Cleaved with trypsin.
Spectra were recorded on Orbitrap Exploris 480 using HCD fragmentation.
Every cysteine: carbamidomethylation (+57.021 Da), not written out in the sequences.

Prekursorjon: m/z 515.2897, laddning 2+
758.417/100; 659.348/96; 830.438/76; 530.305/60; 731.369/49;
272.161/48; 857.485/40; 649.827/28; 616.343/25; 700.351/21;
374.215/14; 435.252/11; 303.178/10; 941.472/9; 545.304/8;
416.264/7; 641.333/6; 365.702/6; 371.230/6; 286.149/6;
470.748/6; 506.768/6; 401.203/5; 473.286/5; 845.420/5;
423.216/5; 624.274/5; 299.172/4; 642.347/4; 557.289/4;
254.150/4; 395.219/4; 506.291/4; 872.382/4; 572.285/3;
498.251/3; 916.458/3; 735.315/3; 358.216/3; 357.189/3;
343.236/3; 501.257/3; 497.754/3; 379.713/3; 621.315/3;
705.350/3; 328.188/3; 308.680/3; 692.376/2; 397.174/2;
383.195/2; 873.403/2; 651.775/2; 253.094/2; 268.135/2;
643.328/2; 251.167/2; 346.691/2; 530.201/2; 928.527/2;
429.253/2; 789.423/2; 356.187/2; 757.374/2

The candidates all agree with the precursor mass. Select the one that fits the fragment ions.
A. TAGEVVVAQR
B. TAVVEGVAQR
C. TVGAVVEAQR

B - TAVVEGVAQR. Match counts for b and y ions: 7 for A, 12 for B and 3 for C.

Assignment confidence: very high
Interpreted peaks: 758.417 = y7, 659.348 = y6, 530.305 = y5, 272.161 = b3, 857.485 = y8, 374.215 = y3, 303.178 = y2, 641.333 = y6-18, 371.230 = b4, 286.149 = y2-17, 473.286 = y4, 299.172 = int(VAQ), 557.289 = b6, 254.150 = b3-18, 357.189 = y3-17, 343.236 = a4, 379.713 = y7(2+), 328.188 = int(VVE), 928.527 = y9